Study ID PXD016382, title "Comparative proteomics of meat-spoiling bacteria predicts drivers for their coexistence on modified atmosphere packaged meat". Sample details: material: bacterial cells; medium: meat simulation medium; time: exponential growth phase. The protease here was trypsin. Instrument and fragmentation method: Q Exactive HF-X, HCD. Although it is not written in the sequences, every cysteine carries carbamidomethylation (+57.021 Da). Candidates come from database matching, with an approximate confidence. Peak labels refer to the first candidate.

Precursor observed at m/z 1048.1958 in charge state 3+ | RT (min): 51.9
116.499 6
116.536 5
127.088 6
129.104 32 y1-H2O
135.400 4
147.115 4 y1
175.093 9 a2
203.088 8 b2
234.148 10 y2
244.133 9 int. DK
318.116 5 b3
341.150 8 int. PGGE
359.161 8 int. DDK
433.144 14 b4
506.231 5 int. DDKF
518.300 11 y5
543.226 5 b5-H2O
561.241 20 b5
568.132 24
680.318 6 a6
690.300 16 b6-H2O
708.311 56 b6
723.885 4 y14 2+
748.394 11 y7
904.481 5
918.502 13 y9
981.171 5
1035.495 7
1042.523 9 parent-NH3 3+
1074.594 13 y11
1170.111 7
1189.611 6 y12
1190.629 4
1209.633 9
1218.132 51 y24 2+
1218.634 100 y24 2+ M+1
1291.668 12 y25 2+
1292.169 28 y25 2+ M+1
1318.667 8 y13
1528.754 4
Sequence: AMDDKFPGGETLTYGLKEDGVGITEGNLSK
Confidence: 0.90
Mods: none; Molecular formula: C136H216N34O49S; Monoisotopic mass: 3141.5176 Da; Precursor mass error: +15.3 ppm; Matched intensity: 85%; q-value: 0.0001; Protein: BMP family protein (RAK27_06530, A0AAW9JUP6); Residues: 297-326; Taxon: Carnobacterium maltaromaticum; Measured neutral mass: 3141.566 Da; Order taken from the database: A1-M2, P7-L16, G20-V21, G22-I23, T24-E25, G26-L28